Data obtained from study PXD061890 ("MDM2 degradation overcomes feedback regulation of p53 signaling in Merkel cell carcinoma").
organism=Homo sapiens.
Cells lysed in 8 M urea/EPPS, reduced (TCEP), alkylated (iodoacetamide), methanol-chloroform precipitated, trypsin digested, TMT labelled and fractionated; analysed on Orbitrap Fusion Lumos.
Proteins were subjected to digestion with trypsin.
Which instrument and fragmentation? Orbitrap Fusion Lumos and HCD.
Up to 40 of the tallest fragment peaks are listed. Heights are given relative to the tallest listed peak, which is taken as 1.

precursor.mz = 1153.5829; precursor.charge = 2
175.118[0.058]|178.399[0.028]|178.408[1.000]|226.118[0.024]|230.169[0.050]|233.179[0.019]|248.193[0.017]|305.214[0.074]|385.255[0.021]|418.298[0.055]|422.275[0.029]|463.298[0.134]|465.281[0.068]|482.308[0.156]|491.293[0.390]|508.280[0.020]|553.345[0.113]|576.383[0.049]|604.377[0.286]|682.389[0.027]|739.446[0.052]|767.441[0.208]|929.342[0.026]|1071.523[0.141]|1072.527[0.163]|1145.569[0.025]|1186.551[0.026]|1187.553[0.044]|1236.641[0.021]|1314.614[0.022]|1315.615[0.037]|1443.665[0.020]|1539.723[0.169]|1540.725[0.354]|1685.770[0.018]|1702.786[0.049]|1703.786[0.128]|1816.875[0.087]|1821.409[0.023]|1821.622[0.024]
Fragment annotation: 175.12 [y1], 385.26 [y3], 482.31 [y4], 553.35 [y5], 682.39 [y6], 1071.52 [y9], 1186.55 [y10], 1314.61 [y11], 1539.72 [y13], 1702.79 [y14], 491.29 [b1], 604.38 [b2], 767.44 [b3], 465.28 [y4-NH3], 1685.77 [y14-NH3], 463.30 [a1], 576.38 [a2], 739.45 [a3], 226.12 [PQ internal], 305.21 [intact tag], 1072.53 [y9 13C]
Suggested sequence: (+304.21)-WIYPQQDC(+57.02)QTEAPPLR (almost certain, 99%)
Modified residues: a TMTpro tag on the N-terminus and carbamidomethylation on C8 | Formula: C97[13C]7H157N25[15N]2O30S | Theoretical neutral mass: 2305.1486 Da | Share of listed intensity explained: 53% | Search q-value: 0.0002 | Source protein: BAG family molecular chaperone regulator 4 (BAG4, O95429) | Organism: Homo sapiens | Order taken from the database: P4-Q5, C8-T10, P14-L15